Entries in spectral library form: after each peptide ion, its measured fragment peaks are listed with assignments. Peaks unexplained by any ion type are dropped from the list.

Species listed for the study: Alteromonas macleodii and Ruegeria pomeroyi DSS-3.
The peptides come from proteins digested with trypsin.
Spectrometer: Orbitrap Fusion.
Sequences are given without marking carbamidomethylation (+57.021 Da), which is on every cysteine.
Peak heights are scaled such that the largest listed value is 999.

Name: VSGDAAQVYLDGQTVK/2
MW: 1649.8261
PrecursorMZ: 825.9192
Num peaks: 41
159.112 113 a2
186.087 53 GQ internal
187.071 76 DA internal
187.107 184 b2
200.103 98 AQ internal
226.119 78 b3-H2O
244.092 150 GDA internal
246.181 70 y2
258.107 64 DAA internal
260.087 396 SGD internal
269.124 91 GQT-H2O internal
271.140 112 AAQ internal
287.134 90 GQT internal
299.170 63 AQV internal
301.114 52 DGQ internal
315.129 78 GDAA internal
331.124 390 SGDA internal
347.229 189 y3
359.155 160 b4
370.207 55 AAQV internal
392.180 58 YLD internal
402.199 69 a5
412.181 93 b5-H2O
414.199 87 LDGQ internal
430.191 102 b5
473.236 57 a6
475.287 52 y4
483.219 90 b6-H2O
501.229 164 b6
532.307 557 y5
611.275 82 b7-H2O
629.285 181 b7
647.334 312 y6
728.355 75 b8
760.418 384 y7
923.481 999 y8
1022.550 559 y9
1133.586 231 y10-NH3
1150.611 315 y10
1221.643 335 y11
1464.730 68 y14
Confidence in the match: 99%

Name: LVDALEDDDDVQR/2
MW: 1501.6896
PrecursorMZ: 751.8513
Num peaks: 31
157.133 29 AL-CO internal
158.092 29 y1-NH3
159.076 44 DA-CO internal
175.118 299 y1
185.128 116 AL internal
185.164 999 a2
187.071 157 DA internal
213.159 407 b2
215.102 41 VD internal
215.138 40 LE-CO internal
243.132 43 LE internal
286.139 170 VDA internal
300.155 298 DAL internal
303.177 114 y2
328.186 625 b3
346.087 36 DDD internal
371.228 118 a4
399.223 295 b4
402.245 333 y3
429.199 37 DALE internal
461.112 29 DDDD internal
517.271 283 y4
632.299 179 y5
747.323 334 y6
862.352 533 y7
973.380 202 y8-H2O
991.392 992 y8
1104.481 460 y9
1175.519 369 y10
1273.522 42 y11-NH3
1290.544 763 y11
Confidence in the match: 99%

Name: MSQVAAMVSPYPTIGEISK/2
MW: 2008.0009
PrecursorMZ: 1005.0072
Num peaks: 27
171.113 119 VA internal
197.128 130 TI-H2O internal
199.106 102 PT internal
215.140 84 TI internal
216.098 132 SQ internal
234.144 109 y2
274.122 116 AAM internal
300.156 122 IGE internal
318.147 132 MVS internal
329.126 193 b3-H2O
347.137 500 b3
386.204 196 SQVA internal
446.203 170 b4
498.253 124 PTIGE internal
533.289 400 y5
570.267 164 b6-H2O
588.277 466 b6
646.382 137 y6
719.321 152 b7
844.473 803 y8
1104.592 879 y10
1173.610 140 y11-H2O
1191.621 999 y11
1290.689 445 y12
1421.735 376 y13
1492.744 273 y14
1563.787 337 y15
Confidence in the match: 99%

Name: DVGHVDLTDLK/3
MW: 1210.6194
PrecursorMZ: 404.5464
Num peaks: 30
167.092 181 GH-CO internal
187.107 999 a2
195.087 631 GH internal
201.123 62 DL-CO internal
209.139 20 HV-CO internal
215.102 76 b2
217.081 38 TD internal
229.118 40 DL internal
237.134 27 HV internal
242.186 58 y2-H2O
260.196 506 y2
294.155 197 VGH internal
312.156 32 DLT-H2O internal
328.189 17 VDL internal
330.165 53 DLT internal
352.161 36 HVD internal
375.223 96 y3
381.189 20 a4
409.182 173 b4
445.192 46 DLTD internal
458.262 15 y4-H2O
470.758 43 y8++
476.271 125 y4
499.269 101 y9++
508.251 33 b5
571.343 14 y5-H2O
589.355 68 y5
623.275 60 b6
704.384 119 y6
803.450 167 y7
Confidence in the match: 99%

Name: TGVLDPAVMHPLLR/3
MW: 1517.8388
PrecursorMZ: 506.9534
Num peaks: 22
159.076 543 b2
175.119 405 y1
258.144 342 b3
268.164 348 PAV internal
284.124 312 DPA internal
288.203 81 y2
318.203 125 y5++
328.186 94 VLD internal
383.191 128 DPAV internal
397.206 66 LDPA internal
399.206 100 PAVM internal
433.259 134 y7++
468.774 149 y8++
498.339 898 y4
517.302 999 y9++
536.266 121 PAVMH internal
574.817 118 y10++
635.397 648 y5
766.439 794 y6
865.508 351 y7
936.543 256 y8
1033.601 272 y9
Confidence in the match: 99%